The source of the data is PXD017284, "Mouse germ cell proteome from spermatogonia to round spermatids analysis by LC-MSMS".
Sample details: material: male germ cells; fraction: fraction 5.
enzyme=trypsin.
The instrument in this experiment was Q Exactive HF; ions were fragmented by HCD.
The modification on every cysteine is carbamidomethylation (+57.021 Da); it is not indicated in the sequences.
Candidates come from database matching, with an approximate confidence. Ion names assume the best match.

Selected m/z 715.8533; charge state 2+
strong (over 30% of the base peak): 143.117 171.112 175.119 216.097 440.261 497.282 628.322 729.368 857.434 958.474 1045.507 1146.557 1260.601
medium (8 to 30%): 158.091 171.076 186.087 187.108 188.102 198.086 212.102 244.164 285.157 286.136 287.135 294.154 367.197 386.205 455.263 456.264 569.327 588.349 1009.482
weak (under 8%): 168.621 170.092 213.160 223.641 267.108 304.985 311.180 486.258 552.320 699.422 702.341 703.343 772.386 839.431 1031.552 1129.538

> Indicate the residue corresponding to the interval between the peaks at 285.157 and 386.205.
Gap 101.048: threonine (T), residue mass 101.048.

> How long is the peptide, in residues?
Number of residues: 14.

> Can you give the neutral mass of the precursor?
First m/z − 1.00728, then × 2: 1429.692 Da.

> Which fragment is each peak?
{"187.108": "y2 +PA", "440.261": "y4 +PR", "497.282": "y5 +G", "628.322": "y6 +M", "729.368": "y7 +T", "857.434": "y8 +Q", "958.474": "y9 +T", "1045.507": "y10 +S", "1146.557": "y11 +T", "1260.601": "y12 +N", "171.112": "b2 +VA", "285.157": "b3 +N", "386.205": "b4 +T", "702.341": "b7 +STQ", "1129.538": "y11-NH3", "143.117": "a2", "158.091": "AN-CO internal", "186.087": "AN internal", "188.102": "NT-CO internal", "198.086": "NT-H2O internal", "216.097": "NT internal", "287.135": "ANT internal", "311.180": "GPR internal"}

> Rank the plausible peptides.
VANTSTQTMGPRPA
How sure: 0.99

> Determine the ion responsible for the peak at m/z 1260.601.
Identity of m/z 1260.601: y12 - the last 12 residues (NTSTQTMGPRPA), charge 1+.